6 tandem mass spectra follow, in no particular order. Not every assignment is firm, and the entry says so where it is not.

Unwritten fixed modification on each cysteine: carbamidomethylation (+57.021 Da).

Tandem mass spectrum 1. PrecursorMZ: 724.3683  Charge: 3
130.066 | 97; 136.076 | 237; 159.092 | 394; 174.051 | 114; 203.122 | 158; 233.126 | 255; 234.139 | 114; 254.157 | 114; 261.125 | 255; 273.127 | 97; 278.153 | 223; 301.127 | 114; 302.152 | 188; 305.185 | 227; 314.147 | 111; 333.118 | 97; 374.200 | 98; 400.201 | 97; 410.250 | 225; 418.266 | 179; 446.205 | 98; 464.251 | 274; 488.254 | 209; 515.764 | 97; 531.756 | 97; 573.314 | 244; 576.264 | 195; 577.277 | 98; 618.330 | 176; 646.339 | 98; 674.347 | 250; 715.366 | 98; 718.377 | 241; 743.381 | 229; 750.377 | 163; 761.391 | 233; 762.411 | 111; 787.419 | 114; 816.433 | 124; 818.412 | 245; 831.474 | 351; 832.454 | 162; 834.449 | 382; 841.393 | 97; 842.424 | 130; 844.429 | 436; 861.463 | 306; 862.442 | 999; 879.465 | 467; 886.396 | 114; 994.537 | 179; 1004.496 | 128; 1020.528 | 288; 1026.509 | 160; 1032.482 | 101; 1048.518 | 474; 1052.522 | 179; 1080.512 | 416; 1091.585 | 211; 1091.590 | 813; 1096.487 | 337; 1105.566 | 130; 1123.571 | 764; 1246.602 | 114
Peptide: no reliable match

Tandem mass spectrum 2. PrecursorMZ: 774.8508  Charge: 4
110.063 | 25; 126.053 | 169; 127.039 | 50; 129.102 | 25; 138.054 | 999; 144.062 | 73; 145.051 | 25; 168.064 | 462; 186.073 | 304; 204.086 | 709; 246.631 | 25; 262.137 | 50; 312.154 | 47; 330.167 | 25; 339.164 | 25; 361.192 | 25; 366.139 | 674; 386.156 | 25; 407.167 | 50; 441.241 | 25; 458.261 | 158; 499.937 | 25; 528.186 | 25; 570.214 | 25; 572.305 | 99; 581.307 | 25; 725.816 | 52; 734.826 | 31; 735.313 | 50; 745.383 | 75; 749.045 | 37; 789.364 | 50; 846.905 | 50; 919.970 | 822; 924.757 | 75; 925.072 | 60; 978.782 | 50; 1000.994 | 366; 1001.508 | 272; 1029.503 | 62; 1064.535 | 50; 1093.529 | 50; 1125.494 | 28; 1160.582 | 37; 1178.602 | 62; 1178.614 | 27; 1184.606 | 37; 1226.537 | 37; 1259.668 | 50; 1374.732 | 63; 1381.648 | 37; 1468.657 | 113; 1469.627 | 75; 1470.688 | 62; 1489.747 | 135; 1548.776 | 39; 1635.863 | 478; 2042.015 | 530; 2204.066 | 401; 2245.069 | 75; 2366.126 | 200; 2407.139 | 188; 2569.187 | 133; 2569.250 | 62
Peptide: no confident match

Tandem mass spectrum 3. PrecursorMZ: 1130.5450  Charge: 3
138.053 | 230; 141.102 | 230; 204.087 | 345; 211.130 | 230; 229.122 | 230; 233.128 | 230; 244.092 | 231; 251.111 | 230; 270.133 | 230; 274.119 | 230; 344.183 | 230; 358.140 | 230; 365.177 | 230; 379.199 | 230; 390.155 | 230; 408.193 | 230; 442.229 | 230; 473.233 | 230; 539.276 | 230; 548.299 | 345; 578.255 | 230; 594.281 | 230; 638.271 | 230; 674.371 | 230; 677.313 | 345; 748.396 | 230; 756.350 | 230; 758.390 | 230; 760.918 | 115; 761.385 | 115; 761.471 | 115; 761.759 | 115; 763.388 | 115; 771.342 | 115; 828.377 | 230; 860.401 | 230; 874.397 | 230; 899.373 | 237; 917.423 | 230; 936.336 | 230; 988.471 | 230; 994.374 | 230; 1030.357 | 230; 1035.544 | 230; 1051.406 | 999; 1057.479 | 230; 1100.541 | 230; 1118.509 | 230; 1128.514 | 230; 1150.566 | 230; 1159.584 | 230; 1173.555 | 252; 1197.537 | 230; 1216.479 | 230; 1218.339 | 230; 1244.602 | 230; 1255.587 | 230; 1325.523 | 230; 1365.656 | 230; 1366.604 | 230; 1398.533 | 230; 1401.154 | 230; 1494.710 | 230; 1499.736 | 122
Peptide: NENEEVIKSLPTNKSPGPDGFTGEFYQTYK
Confidence: 0.35
Alternative assignments: none in contention
Annotated peaks:
138.053 | 230 [unknown]; 141.102 | 230 [unknown]; 204.087 | 345 [unknown]; 211.130 | 230 [unknown]; 229.122 | 230 [unknown]; 233.128 | 230 [unknown]; 244.092 | 231 [b2]; 251.111 | 230 [unknown]; 270.133 | 230 [unknown]; 274.119 | 230 [unknown]; 344.183 | 230 [unknown]; 358.140 | 230 [b3]; 365.177 | 230 [unknown]; 379.199 | 230 [unknown]; 390.155 | 230 [unknown]; 408.193 | 230 [unknown]; 442.229 | 230 [unknown]; 473.233 | 230 [unknown]; 539.276 | 230 [y4]; 548.299 | 345 [unknown]; 578.255 | 230 [unknown]; 594.281 | 230 [unknown]; 638.271 | 230 [unknown]; 674.371 | 230 [unknown]; 677.313 | 345 [unknown]; 748.396 | 230 [unknown]; 756.350 | 230 [unknown]; 758.390 | 230 [unknown]; 760.918 | 115 [unknown]; 761.385 | 115 [unknown]; 761.471 | 115 [unknown]; 761.759 | 115 [unknown]; 763.388 | 115 [unknown]; 771.342 | 115 [unknown]; 828.377 | 230 [b7]; 860.401 | 230 [unknown]; 874.397 | 230 [unknown]; 899.373 | 237 [unknown]; 917.423 | 230 [unknown]; 936.336 | 230 [unknown]; 988.471 | 230 [unknown]; 994.374 | 230 [unknown]; 1030.357 | 230 [unknown]; 1035.544 | 230 [unknown]; 1051.406 | 999 [unknown]; 1057.479 | 230 [unknown]; 1100.541 | 230 [unknown]; 1118.509 | 230 [y9-H2O]; 1128.514 | 230 [unknown]; 1150.566 | 230 [unknown]; 1159.584 | 230 [unknown]; 1173.555 | 252 [unknown]; 1197.537 | 230 [unknown]; 1216.479 | 230 [unknown]; 1218.339 | 230 [unknown]; 1244.602 | 230 [unknown]; 1255.587 | 230 [unknown]; 1325.523 | 230 [unknown]; 1365.656 | 230 [unknown]; 1366.604 | 230 [unknown]; 1398.533 | 230 [unknown]; 1401.154 | 230 [unknown]; 1494.710 | 230 [unknown]; 1499.736 | 122 [unknown]

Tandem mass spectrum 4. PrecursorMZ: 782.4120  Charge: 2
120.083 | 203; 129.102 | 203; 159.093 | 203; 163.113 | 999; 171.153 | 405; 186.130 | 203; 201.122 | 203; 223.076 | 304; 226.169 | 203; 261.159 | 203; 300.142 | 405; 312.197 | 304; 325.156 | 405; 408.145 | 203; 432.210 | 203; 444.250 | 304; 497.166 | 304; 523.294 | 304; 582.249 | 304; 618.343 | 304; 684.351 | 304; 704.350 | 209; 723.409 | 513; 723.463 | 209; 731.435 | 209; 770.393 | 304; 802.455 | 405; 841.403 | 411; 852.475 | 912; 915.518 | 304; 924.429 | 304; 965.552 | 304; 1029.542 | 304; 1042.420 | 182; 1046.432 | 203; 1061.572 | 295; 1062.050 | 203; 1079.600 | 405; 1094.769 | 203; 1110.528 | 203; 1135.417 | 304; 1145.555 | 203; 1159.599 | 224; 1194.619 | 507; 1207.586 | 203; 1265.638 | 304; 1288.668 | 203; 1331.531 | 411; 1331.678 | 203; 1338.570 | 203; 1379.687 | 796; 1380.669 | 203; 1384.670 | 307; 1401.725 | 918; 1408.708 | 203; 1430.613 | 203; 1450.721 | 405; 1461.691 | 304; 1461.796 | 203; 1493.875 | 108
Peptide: none found

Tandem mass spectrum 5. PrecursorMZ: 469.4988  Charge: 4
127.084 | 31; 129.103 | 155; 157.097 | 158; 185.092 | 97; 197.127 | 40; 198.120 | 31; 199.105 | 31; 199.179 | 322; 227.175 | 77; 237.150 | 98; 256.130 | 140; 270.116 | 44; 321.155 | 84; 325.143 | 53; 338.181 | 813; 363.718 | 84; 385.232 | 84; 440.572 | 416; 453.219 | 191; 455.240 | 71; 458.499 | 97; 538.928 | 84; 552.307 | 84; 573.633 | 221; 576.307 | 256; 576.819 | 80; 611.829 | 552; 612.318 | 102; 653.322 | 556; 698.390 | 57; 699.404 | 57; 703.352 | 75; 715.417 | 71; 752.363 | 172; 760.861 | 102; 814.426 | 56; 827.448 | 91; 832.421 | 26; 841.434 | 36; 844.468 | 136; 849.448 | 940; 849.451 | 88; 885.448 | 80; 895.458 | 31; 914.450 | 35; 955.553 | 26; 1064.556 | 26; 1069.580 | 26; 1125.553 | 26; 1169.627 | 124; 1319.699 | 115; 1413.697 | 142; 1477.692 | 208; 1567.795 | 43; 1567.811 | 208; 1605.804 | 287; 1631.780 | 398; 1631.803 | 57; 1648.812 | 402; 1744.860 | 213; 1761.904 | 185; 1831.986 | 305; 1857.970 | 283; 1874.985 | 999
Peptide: no peptide assigned

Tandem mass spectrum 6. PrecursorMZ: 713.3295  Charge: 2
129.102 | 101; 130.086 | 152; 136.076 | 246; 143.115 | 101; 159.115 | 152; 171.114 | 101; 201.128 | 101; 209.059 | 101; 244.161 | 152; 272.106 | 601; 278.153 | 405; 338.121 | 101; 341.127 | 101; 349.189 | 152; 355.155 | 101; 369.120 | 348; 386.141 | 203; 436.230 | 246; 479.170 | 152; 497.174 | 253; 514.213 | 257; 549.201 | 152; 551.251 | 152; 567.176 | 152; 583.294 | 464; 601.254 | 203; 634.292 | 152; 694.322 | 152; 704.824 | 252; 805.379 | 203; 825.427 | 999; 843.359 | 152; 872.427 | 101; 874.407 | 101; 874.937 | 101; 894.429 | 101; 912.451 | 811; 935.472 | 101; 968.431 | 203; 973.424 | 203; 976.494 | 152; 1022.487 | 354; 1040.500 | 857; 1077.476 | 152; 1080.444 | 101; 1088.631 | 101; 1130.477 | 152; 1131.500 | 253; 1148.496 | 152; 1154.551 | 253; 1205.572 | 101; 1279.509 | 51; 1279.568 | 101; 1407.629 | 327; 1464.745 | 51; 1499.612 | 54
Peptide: unassigned

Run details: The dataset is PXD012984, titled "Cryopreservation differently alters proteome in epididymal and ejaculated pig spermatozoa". Origin (species): Sus scrofa domesticus. The study compares the proteome of fresh and frozen-thawed boar spermatozoa taken from the cauda epididymis and from the ejaculate of the same boars, which differ in how well they survive freezing. Four sperm sources (fresh and frozen-thawed, epididymal and ejaculated) were quantified by SWATH with three technical replicates each. The sample: material: spermatozoa. The protein sample was treated with trypsin for digestion. Acquisition was done on TripleTOF 5600.